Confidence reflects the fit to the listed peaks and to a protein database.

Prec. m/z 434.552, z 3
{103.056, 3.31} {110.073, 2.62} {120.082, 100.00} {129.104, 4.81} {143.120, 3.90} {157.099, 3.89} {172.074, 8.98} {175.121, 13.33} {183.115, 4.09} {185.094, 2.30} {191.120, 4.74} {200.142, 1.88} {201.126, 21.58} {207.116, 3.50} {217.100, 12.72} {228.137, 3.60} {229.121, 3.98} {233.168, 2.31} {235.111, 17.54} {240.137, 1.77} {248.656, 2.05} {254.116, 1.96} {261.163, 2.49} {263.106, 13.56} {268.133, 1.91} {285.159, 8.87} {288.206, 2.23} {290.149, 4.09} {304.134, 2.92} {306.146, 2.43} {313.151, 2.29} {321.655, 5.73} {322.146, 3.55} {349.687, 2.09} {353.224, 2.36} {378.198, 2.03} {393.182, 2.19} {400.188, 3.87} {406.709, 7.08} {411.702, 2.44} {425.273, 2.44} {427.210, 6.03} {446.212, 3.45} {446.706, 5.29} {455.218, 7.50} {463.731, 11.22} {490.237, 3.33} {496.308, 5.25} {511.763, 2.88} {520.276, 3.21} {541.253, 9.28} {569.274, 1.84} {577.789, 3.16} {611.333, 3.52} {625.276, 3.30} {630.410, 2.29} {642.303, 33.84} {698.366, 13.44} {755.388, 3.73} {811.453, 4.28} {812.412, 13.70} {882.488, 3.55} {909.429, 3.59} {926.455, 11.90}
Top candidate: FDINGITNHDR
Confidence: confident, 99%
Not ruled out: none in contention
Molecular formula: C55H84N18O19 | Theoretical neutral mass: 1300.6160 Da | Matched intensity: 73% | Bonds covered: 10 of 10 | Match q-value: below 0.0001 | Source protein: Replication-associated protein (C122C_0155, A0ABM9V4Y4) | Protein's organism: Leuconostoc gasicomitatum | Neutral mass: 1300.634 Da | Residues the ladder does not order: none
Fragment annotation:
- Imm-H, 110.07
- Imm-F, 120.08
- int. NG, 172.07
- y1, 175.12
- int. IN-CO, 200.14
- int. DI-CO, 201.13
- int. IN, 228.14
- int. DI, 229.12
- a2, 235.11
- b2, 263.11
- int. ING, 285.16
- y2, 290.15
- y5++, 321.66
- y6++, 378.20
- int. DING, 400.19
- y7++, 406.71
- y3, 427.21
- y8-NH3++, 455.22
- y8++, 463.73
- b4, 490.24
- y9-NH3++, 511.76
- y9++, 520.28
- y4, 541.25
- y10-NH3++, 569.27
- y10++, 577.79
- y5-NH3, 625.28
- y5, 642.30
- y6, 755.39
- y7, 812.41
- y8-NH3, 909.43
- y8, 926.46

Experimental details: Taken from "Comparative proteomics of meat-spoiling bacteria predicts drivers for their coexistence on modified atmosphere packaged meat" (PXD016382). Conditions of this sample: material: bacterial cells; medium: meat simulation medium; time: exponential growth phase. For digestion, trypsin was used. For these measurements the instrument was Q Exactive HF-X and fragmentation was done by HCD.